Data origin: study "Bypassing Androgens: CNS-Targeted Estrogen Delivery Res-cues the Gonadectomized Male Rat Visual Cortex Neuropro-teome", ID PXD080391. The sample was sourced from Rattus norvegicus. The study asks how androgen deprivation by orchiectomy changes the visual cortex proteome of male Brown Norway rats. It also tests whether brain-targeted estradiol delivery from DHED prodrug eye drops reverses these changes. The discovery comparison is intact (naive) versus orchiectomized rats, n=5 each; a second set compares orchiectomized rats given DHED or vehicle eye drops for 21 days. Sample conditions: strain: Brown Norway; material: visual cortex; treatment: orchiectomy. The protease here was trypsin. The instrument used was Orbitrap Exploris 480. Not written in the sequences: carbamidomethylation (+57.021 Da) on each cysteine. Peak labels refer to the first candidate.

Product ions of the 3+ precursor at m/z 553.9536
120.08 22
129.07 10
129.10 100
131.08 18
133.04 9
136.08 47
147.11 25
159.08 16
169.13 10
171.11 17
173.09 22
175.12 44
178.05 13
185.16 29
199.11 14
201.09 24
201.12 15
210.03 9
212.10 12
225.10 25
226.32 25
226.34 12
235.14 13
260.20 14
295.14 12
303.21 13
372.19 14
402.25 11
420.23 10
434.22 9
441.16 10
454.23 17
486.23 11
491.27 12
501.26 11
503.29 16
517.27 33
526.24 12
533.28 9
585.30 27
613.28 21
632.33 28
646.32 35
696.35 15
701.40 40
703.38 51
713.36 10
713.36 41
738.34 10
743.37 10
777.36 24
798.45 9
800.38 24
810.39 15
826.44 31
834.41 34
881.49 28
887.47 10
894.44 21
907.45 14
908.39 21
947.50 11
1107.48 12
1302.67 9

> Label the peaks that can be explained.
175.12	y1
303.21	y2
503.29	y4
632.33	y5
703.38	y6
834.41	y7
947.50	y8
486.23	b4
585.30	b5
713.36	b6
826.44	b7
743.37	b13²⁺
798.45	a7

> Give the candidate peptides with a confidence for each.
EREAVQLMAEAEKR
Match confidence: 0.99
Also possible: none found
Likely also present: AEMMELNDR/2 at m/z 554.74, with b2 201.09, y4 517.27, y5 646.32, y6 777.36, y7 908.39